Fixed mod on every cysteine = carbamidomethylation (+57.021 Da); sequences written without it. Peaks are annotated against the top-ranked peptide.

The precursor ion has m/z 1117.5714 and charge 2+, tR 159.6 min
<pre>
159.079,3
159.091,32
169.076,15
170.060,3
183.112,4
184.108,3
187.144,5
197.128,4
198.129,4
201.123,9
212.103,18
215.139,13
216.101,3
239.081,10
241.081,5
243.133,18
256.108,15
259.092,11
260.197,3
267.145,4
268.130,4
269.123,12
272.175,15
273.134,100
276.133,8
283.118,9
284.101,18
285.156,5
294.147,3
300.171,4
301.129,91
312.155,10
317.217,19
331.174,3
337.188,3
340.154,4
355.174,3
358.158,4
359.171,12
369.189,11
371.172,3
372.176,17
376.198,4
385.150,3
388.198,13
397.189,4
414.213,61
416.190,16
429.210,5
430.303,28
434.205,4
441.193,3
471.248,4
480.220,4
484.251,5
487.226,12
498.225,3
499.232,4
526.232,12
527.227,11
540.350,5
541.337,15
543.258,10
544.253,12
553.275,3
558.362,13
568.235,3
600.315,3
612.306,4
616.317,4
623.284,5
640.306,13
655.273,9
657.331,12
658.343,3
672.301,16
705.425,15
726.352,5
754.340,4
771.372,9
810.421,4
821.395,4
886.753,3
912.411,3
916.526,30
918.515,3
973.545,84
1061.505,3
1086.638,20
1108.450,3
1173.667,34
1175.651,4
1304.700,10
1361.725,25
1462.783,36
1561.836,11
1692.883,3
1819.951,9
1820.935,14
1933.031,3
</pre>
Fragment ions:
mz,ion
260.197,y2 +LK
317.217,y3 +G
430.303,y4 +L
558.362,y5 +Q
705.425,y6 +F
916.526,y8 +PN
973.545,y9 +G
1086.638,y10 +I
1173.667,y11 +S
1304.700,y12 +M
1361.725,y13 +G
1462.783,y14 +T
1561.836,y15 +V
1819.951,y17 +EE
1933.031,y18 +I
301.129,b2 +NW
414.213,b3 +I
543.258,b4 +E
672.301,b5 +E
771.372,b6 +V
541.337,y5-NH3
283.118,b2-H2O
284.101,b2-NH3
397.189,b3-NH3
526.232,b4-NH3
655.273,b5-NH3
754.340,b6-NH3
912.411,b8-NH3
273.134,a2
183.112,internal VT-H2O
184.108,internal PN-CO
201.123,internal VT
212.103,internal PN
215.139,internal IE-CO
241.081,internal EE-H2O
243.133,internal IE
259.092,internal EE
269.123,internal GPN
272.175,internal WI-CO
276.133,internal FQ
300.171,internal WI
340.154,internal EEV-H2O
358.158,internal EEV
359.171,internal PNF
372.176,internal IEE
429.210,internal WIE
471.248,internal IEEV
600.315,internal PNFQL
159.091,imm. W
Hits:
1. NWIEEVTGMSIGPNFQLGLK via the M+1 peak (very likely, 90%)
Mods: none | Chemical formula: C101H157N25O30S | Theoretical neutral mass: 2232.1249 Da | Share of listed intensity explained: 75% | Backbone bonds with an ion: 16 of 19 | Taxon: Homo sapiens | Residues the ladder does not order: N1-W2, P13-N14, L19-K20

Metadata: Sample source (organism): Homo sapiens. Proteogenomic study of the HEK-293 human cell line that searched shotgun proteome data against a customised database built from exome data to find coding genomic variants at the proteome level. The runs are HEK-293 lysate digests, mostly a fractionated series with repeat injections, plus a few unfractionated runs. Conditions of this sample: strain: HEK-293; material: cells. Protein cleavage by trypsin. Frag. method: HCD.